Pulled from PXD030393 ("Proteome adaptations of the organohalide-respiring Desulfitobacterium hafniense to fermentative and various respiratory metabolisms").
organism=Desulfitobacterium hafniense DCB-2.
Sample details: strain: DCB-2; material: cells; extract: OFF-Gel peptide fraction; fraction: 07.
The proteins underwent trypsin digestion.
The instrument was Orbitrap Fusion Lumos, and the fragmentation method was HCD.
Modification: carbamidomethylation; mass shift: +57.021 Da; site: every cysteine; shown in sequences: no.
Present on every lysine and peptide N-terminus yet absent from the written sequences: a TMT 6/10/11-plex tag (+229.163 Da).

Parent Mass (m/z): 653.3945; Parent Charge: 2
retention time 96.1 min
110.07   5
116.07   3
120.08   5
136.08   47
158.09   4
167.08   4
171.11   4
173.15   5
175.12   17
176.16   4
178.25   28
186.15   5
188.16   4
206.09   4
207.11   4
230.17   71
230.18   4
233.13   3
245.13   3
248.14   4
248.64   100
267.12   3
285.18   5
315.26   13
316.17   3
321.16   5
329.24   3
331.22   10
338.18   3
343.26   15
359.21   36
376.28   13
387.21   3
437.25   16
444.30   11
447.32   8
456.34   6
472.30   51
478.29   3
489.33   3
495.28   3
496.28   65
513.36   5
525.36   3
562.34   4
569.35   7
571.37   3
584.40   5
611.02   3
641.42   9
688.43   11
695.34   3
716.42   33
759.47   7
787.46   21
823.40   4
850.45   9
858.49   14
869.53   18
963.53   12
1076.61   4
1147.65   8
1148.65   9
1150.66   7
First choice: ILGAGLDVYR (confidence 99%)
Modifications: only the fixed ones
Elemental formula: C57[13C]4H101N14[15N]O16
Intensity explained: 32%
From protein: D-isomer specific 2-hydroxyacid dehydrogenase NAD-binding (Dhaf_1980, B8FRA5)
Species: Desulfitobacterium hafniense
Annotation:
m/z 136.08: imm Y
m/z 158.09: y1-NH3
m/z 175.12: y1
m/z 230.17: cleaved tag
m/z 315.26: a1
m/z 321.16: y2-NH3
m/z 338.18: y2
m/z 343.26: b1
m/z 437.25: y3
m/z 456.34: b2
m/z 513.36: b3
m/z 584.40: b4
m/z 641.42: b5
m/z 850.45: y8
m/z 869.53: b7
m/z 963.53: y9